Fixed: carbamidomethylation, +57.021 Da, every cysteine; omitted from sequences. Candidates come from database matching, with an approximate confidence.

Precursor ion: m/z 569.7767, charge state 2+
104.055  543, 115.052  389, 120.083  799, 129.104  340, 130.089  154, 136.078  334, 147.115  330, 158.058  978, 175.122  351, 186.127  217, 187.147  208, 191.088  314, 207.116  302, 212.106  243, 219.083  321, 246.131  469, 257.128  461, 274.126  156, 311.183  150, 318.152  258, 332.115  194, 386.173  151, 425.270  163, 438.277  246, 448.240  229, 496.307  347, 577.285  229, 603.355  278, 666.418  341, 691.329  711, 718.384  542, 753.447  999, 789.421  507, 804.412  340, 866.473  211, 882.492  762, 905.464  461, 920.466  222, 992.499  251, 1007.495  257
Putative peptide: MSMAN[+0.9840]SLEVR
Confidence: 99%
Modified residues: deamidation on N5
Elemental formula: C45H79N13O17S2
Precursor error: +20.2 ppm
Intensity explained: 24%
Cleavages seen: 6 of 9
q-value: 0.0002
Protein match: asparagine synthase (glutamine-hydrolyzing) (asnB, A0A1D2LRT6)
Organism: Brochothrix thermosphacta
Order not fixed by the main ion series: S6-V9
Labelled peaks: y1 175.122 | y5 603.355 | y6 718.384 | y7 789.421 | y8 920.466 | y9 1007.495 | b2 219.083 | b3-H2O 332.115 | a2 191.088 | imm M 104.055

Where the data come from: Conditions of this sample: material: bacterial cells; medium: meat simulation medium; time: exponential growth phase. The sample was digested using trypsin. Peptides were fragmented with HCD and the spectra were recorded on Q Exactive HF-X.